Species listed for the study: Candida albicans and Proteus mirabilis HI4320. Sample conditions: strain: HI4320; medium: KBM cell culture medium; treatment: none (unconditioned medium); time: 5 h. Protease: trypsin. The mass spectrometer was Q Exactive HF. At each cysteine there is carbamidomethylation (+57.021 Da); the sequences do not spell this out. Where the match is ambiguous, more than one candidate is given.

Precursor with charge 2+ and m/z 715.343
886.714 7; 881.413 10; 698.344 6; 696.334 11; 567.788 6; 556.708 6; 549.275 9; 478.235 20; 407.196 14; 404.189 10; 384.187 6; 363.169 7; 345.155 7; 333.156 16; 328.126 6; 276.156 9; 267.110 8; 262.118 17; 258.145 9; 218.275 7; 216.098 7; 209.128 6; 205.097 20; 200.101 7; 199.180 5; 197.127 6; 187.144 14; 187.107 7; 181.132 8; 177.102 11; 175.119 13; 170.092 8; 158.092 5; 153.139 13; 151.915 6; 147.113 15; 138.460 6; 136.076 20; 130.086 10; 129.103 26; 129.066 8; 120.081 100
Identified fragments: {"y1": 147.113, "y2": 276.156, "y3": 407.196, "y4": 478.235, "y6": 696.334, "b2": 205.097, "b3": 262.118, "b4": 363.169, "b6": 549.275, "b9": 881.413, "y1-H2O": 129.103, "y1-NH3": 130.086, "y2-H2O": 258.145, "b4-H2O": 345.155, "a2": 177.102, "internal SV": 187.107, "internal GGT": 216.098, "internal ANF": 333.156, "imm. F": 120.081}
Putative IDs:
#1 FGGTSVANFAAMEK - very high, 99%
Modifications: none | Chemical formula: C63H96N16O20S | Theoretical neutral mass: 1428.6708 Da | Backbone bonds with an ion: 10 of 13 | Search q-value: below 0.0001 | Protein: Aspartokinase (lysC, B4EYR9) | Protein positions: 17-30 | Order not fixed by the main ion series: F1-G2, S5-V6, A7-N8